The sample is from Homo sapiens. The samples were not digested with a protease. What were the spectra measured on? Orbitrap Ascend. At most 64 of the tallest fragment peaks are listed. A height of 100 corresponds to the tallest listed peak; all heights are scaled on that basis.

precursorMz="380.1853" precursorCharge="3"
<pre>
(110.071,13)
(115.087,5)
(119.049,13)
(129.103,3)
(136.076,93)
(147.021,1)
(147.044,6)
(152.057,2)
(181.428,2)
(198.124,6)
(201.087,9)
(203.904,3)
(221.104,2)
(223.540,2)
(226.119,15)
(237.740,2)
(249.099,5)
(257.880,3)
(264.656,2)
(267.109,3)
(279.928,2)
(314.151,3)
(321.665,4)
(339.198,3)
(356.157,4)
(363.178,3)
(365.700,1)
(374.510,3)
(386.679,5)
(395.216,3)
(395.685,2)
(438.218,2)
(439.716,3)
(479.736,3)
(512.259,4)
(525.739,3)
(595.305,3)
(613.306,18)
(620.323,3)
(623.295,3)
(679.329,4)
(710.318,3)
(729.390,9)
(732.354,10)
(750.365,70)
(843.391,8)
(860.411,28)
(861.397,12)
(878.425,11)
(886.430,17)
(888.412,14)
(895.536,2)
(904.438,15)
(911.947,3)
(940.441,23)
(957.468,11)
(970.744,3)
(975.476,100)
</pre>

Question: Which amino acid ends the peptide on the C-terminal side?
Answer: Alanine, i.e. A.

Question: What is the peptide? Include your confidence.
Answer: {"YPQHTRHEA": "99%"}

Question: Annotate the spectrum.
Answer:
110.071  imm. H
136.076  imm. Y
198.124  internal PQ-CO
201.087  y2-H2O
226.119  internal PQ
249.099  internal HE-H2O
267.109  internal HE
314.151  b5(2+)
356.157  y3
363.178  internal PQH
374.510  p-NH3(3+)
395.216  internal HTR
439.716  y7(2+)
512.259  y4
613.306  y5
620.323  internal PQHTR
732.354  y6-H2O
750.365  y6
860.411  y7-H2O
861.397  y7-NH3
878.425  y7
957.468  y8-H2O
975.476  y8